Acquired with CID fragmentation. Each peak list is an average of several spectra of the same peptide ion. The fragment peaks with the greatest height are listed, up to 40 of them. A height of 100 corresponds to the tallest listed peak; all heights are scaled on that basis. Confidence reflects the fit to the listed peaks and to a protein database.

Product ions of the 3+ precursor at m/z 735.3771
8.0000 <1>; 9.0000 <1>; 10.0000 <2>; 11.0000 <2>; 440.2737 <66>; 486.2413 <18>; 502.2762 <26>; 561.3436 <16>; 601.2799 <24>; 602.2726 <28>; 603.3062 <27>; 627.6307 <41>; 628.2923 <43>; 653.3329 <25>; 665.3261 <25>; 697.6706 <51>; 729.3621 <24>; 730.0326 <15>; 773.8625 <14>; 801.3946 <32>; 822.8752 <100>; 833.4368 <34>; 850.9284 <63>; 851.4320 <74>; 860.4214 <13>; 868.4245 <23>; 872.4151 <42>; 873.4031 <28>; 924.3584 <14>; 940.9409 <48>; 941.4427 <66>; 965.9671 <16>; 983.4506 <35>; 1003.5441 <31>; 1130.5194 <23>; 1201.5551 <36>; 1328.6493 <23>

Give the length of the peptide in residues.
Residue count: 20.

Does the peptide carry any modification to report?
No.

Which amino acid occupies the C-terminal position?
Residue: lysine (K).

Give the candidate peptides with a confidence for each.
LPIHVTGDAVAFDHQVPMEK (very high, 99%)

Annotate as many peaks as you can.
b10^2+ (502.28), y10^2+ (601.28), y5 (603.31), y17^3+ (627.63), y18^3+ (665.33), y19^3+ (697.67), parent-18^3+ (729.36), b15^2+ (801.39), y15^2+ (822.88), b8 (833.44), b16^2+ (850.93), b16^2+ 13C (851.43), y7 (868.42), y16^2+ (872.42), y17^2+ (940.94), y17^2+ 13C (941.44), y8 (983.45), b10 (1003.54), y9 (1130.52), y10 (1201.56)